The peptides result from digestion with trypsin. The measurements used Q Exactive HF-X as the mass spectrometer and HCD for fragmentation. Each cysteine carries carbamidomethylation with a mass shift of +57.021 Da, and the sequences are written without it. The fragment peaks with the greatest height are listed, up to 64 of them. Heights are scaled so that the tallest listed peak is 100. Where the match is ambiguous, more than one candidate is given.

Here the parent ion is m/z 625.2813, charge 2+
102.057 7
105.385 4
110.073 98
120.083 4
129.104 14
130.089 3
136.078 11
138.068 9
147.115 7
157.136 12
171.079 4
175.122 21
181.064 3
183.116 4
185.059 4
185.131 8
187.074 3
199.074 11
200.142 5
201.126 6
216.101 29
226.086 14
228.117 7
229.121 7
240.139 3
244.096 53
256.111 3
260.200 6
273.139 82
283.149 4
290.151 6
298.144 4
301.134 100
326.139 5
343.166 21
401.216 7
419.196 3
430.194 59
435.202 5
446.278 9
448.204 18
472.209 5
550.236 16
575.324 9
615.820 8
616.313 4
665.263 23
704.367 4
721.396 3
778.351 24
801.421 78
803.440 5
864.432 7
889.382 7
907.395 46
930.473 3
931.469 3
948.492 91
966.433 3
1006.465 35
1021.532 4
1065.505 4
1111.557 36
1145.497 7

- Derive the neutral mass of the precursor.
  1248.548 Da, where the mass equals 2 times (m/z − 1.00728).

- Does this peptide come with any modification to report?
  Negative.

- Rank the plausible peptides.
  NEVEIDMEDR (prob. 99%)

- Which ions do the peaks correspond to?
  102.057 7 Imm-E
105.385 4 none
110.073 98 none
120.083 4 none
129.104 14 none
130.089 3 none
136.078 11 none
138.068 9 none
147.115 7 none
157.136 12 none
171.079 4 none
175.122 21 y1
181.064 3 none
183.116 4 none
185.059 4 none
185.131 8 none
187.074 3 none
199.074 11 none
200.142 5 none
201.126 6 none
216.101 29 a2
226.086 14 b2-H2O
228.117 7 none
229.121 7 none
240.139 3 none
244.096 53 b2
256.111 3 none
260.200 6 none
273.139 82 none
283.149 4 none
290.151 6 y2
298.144 4 none
301.134 100 none
326.139 5 b3-NH3
343.166 21 b3
401.216 7 none
419.196 3 y3
430.194 59 none
435.202 5 none
446.278 9 none
448.204 18 none
472.209 5 b4
550.236 16 y4
575.324 9 none
615.820 8 none
616.313 4 none
665.263 23 y5
704.367 4 none
721.396 3 none
778.351 24 y6
801.421 78 none
803.440 5 none
864.432 7 none
889.382 7 y7-H2O
907.395 46 y7
930.473 3 none
931.469 3 none
948.492 91 none
966.433 3 none
1006.465 35 y8
1021.532 4 none
1065.505 4 none
1111.557 36 none
1145.497 7 none
Further peaks fit a co-eluting peptide: HYFPEEALSR (2+, m/z 624.81): 301.13 -> b2, 446.28 -> y4, 448.20 -> b3, 575.32 -> y5, 704.37 -> y6, 801.42 -> y7, 948.49 -> y8, 1111.56 -> y9